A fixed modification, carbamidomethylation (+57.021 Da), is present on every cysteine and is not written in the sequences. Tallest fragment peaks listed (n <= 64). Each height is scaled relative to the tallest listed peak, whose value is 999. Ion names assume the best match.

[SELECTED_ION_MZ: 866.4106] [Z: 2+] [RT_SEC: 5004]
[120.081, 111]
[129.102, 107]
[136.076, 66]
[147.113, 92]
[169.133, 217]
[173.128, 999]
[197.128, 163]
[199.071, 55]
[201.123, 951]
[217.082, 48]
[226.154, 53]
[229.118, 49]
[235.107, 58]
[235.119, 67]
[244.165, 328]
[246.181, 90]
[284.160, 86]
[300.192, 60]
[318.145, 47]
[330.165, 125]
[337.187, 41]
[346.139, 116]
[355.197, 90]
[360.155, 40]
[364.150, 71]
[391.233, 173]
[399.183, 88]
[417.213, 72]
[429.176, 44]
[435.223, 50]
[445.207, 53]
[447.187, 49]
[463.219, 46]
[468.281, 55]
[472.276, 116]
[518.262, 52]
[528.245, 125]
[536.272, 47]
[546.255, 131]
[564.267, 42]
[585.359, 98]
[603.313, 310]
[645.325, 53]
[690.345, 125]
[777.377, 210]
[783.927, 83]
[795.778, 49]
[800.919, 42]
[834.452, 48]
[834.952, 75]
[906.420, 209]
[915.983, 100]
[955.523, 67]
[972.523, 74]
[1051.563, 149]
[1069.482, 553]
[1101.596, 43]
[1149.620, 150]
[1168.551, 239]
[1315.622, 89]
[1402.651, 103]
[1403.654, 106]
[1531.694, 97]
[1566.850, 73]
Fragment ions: [(120.081, "imm F"), (129.102, "y(1)-H2O"), (136.076, "imm Y"), (147.113, "y(1)"), (173.128, "a(2)"), (199.071, "int(ES-H2O)"), (201.123, "b(2)"), (217.082, "int(ES)"), (226.154, "y(2)-H2O"), (229.118, "int(VE)"), (235.107, "int(SF)"), (244.165, "y(2)"), (330.165, "b(3)"), (346.139, "int(ESF-H2O)"), (360.155, "int(PDF)"), (364.150, "int(ESF)"), (391.233, "y(3)"), (399.183, "b(4)-H2O"), (447.187, "int(SPDF)"), (463.219, "int(VESF)"), (536.272, "a(5)"), (546.255, "b(5)-H2O"), (564.267, "b(5)"), (603.313, "y(5)"), (645.325, "b(6)-H2O"), (690.345, "y(6)"), (777.377, "y(7)"), (906.420, "y(8)"), (1069.482, "y(9)"), (1168.551, "y(10)"), (1315.622, "y(11)"), (1402.651, "y(12)"), (1403.654, "y(12) isotope"), (1531.694, "y(13)")]
Leading candidate: TVESFVYESSPDFPK
Posterior probability: 0.99
Molecular formula: C80H114N16O27
Precursor error: +1.6 ppm
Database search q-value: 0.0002
From protein: 3-hydroxyisobutyryl-CoA hydrolase (A0A0F7SUR0)
Precursor neutral mass: 1730.807 Da

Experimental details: Organism(s): Phaffia rhodozyma. Cleavage enzyme: trypsin. Instrument and fragmentation method: Q Exactive HF-X, HCD.